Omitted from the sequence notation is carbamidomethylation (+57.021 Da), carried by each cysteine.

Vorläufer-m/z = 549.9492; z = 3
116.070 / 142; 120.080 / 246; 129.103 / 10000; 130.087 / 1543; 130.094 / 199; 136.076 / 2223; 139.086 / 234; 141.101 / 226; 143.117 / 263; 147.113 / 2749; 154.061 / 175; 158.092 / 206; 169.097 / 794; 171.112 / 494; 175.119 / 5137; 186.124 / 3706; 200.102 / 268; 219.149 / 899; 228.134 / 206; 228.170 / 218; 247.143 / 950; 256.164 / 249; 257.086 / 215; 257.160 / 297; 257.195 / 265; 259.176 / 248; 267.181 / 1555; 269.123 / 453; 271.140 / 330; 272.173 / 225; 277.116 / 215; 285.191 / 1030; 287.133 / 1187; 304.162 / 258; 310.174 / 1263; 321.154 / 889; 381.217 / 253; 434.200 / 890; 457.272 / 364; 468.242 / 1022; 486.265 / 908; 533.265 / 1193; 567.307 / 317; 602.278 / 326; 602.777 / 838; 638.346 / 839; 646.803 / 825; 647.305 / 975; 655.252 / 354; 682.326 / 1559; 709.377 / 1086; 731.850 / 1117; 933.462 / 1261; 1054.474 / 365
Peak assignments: 129.10 [y1-H2O], 130.09 [y1-NH3], 136.08 [Imm-Y], 143.12 [int(VA-CO)], 147.11 [y1], 169.10 [b2-NH3], 171.11 [int(VA)], 186.12 [b2], 200.10 [int(AQ)], 228.17 [int(KV)], 257.20 [a3], 267.18 [b3-H2O], 271.14 [int(AAQ)], 285.19 [b3], 310.17 [y2], 381.22 [y3], 468.24 [y4], 567.31 [y5], 602.28 [y11-H2O++], 602.78 [y11-NH3++], 638.35 [y6], 646.80 [y12++], 647.31 [y12++ isotope], 682.33 [y13++], 709.38 [y7], 731.85 [y14++], 933.46 [y9]
Hits:
* GKVAAQCSHAAVSAYK (near certain)
Modified residues: only the fixed ones | Chemical formula: C70H114N22O22S | Share of listed intensity explained: 69% | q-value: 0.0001 | From protein: Peptidyl-tRNA hydrolase 2, mitochondrial (Ptrh2, Q8R2Y8) | Residues whose order the peaks leave open: G1-K2, A5-C7, S8-H9

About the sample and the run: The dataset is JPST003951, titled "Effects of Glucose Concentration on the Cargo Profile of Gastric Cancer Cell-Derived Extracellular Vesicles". Organism of origin: Mus musculus. The sample: strain: GAN-KP gastric cancer cells; material: extracellular vesicles from conditioned medium. Protease: trypsin. Acquisition was done on Q Exactive.